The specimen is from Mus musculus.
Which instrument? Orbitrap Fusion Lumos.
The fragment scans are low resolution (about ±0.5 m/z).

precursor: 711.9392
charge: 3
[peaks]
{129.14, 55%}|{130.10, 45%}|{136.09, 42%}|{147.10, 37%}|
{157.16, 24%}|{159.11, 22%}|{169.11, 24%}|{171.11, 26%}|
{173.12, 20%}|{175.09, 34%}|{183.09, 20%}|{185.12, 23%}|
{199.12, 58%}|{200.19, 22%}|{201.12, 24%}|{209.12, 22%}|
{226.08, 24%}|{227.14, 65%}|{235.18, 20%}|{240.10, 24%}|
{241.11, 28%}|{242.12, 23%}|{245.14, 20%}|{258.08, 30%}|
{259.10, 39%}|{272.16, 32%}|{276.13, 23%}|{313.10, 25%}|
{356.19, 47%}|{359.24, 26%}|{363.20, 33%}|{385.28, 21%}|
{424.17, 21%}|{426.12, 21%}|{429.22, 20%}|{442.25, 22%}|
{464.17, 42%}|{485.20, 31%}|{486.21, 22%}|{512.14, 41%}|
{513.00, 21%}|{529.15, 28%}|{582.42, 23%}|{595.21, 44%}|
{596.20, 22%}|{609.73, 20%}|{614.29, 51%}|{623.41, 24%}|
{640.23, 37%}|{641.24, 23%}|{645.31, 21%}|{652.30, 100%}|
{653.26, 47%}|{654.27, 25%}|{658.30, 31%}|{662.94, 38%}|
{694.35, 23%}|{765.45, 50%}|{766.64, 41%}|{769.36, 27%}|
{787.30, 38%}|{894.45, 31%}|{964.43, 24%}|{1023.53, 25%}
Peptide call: ES[Phospho]ESDQEPEEEIGMTSEK
Match probability: 70%
Alternatives: ESES[Phospho]DQEPEEEIGMTSEK, 30%
Localization is not certain.
Protein: Ankyrin-2 (Ank2, Q8C8R3)
Protein positions: 1425-1442
Taxon: Mus musculus
Annotation under the best match: y1-18 129.14 | y1 147.10 | b2-98 199.12 | y2 276.13 | y3 363.20 | b3 426.12 | y4 464.17 | y9^2+ 512.14 | y5 595.21 | y5 M+1 596.20 | y6 652.30 | y6 M+1 653.26 | b6-98 658.30 | y7 765.45 | b7-98 or b14-98^2+ 787.30 | y8 894.45 | y9 1023.53